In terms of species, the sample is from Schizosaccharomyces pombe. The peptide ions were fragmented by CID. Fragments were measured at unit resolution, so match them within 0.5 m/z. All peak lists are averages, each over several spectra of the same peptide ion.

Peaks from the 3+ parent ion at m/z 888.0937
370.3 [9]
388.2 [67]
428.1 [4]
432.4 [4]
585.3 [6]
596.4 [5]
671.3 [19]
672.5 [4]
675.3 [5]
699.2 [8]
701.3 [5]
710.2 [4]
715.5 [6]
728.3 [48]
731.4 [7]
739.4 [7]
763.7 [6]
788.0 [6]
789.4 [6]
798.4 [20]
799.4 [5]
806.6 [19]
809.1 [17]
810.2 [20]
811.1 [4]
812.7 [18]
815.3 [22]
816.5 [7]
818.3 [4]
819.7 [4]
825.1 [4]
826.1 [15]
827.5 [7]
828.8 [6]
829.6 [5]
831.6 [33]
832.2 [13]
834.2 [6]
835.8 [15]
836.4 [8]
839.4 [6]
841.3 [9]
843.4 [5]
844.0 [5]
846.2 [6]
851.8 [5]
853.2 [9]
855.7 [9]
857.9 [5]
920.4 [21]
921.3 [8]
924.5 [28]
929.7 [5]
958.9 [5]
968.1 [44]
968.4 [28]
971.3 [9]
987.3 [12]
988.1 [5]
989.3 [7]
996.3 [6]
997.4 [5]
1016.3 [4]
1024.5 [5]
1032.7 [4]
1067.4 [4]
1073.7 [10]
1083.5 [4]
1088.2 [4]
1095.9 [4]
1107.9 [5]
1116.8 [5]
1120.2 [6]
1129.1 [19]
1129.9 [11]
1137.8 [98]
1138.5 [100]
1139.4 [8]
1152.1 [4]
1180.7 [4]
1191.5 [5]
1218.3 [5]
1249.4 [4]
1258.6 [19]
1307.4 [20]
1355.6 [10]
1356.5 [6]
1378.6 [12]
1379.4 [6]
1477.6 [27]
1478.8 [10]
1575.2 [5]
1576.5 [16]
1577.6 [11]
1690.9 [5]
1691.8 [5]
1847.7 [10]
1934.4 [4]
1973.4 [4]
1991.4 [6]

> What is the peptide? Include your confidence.
LNPM(ox)LDGYSNSVAVVDGVSGPGEPGSK (99%)

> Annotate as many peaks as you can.
y4 (388.2) | y7 (671.3) | y8 (728.3) | y9 (815.3) | y11 (971.3) | y15 (1355.6) | y23++ (1095.9) | b5 (585.3) | b8 (920.4) | b12 (1307.4) | b13 (1378.6) | b14 (1477.6) | b18 (1847.7) | b18++ (924.5) | b19++ (968.1) | b22++ (1073.7) | b23++ (1138.5) | b26++ (1258.6) | y8-H2O (710.2) | b9-H2O (989.3) | b11-NH3 (1191.5) | b19-H2O++ (958.9) | b23-H2O++ (1129.1) | b8 isotope (921.3) | y15 isotope (1356.5) | b13 isotope (1379.4)

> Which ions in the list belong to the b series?
b5, b8, b12, b13, b14, b18, b19, b22, b23 and b26.

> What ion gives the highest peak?
At m/z 1138.5 the ion is b23++, which denotes the first 23 residues (LNPMLDGYSNSVAVVDGVSGPGE), charge 2+.